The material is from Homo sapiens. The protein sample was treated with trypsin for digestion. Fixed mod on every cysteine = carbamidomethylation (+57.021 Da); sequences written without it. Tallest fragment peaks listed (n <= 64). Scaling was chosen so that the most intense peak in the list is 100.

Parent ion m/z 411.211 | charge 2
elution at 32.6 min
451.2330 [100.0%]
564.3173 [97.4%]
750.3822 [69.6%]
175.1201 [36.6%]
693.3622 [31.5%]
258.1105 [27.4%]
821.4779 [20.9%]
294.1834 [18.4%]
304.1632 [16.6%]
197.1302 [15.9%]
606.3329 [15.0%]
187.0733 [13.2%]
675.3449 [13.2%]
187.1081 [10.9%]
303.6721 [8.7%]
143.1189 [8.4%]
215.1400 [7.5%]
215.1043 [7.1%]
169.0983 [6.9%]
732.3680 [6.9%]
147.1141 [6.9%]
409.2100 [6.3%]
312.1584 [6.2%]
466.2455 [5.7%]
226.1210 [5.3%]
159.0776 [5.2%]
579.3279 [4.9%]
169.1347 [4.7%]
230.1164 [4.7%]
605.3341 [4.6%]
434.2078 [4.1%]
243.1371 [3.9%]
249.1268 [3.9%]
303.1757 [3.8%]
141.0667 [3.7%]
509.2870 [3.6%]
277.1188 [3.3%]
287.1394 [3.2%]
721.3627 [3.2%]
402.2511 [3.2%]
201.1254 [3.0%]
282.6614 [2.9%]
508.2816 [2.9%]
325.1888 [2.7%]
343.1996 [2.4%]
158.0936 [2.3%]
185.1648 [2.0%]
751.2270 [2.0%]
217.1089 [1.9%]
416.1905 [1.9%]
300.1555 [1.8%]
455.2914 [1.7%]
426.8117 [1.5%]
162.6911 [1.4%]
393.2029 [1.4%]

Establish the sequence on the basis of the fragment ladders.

Precursor neutral mass is 820.407 Da (m/z 411.211, charge state 2+).

y ladder (C-terminus first), start = water + proton (19.018):
y1 175.1201: +156.1023 = R
y2 304.1632: +129.0431 = E
y3 451.2330: +147.0698 = F
y4 564.3173: +113.0843 = L/I
y5 693.3622: +129.0449 = E
y6 750.3822: +57.0200 = G
From: last y ion; to: whole peptide (MH+); difference: 71.03 = A

Matched peptide: AGEIFER. Calculated mass: 820.408 Da. Caveat: nothing in these steps tells L from I.

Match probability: 99%
Peak annotations: y1-NH3+ = 158.0936; int(GE-CO) = 159.0776; y1+ = 175.1201; int(GE) = 187.0733; int(EI-CO) = 215.1400; a3+ = 230.1164; int(EI) = 243.1371; int(FE-CO) = 249.1268; b3+ = 258.1105; int(FE) = 277.1188; y4++ = 282.6614; y2-NH3+ = 287.1394; int(GEI) = 300.1555; y2+ = 304.1632; y3-NH3+ = 434.2078; y3+ = 451.2330; y4+ = 564.3173; y5-H2O+ = 675.3449; y5+ = 693.3622; y6-H2O+ = 732.3680; y6+ = 750.3822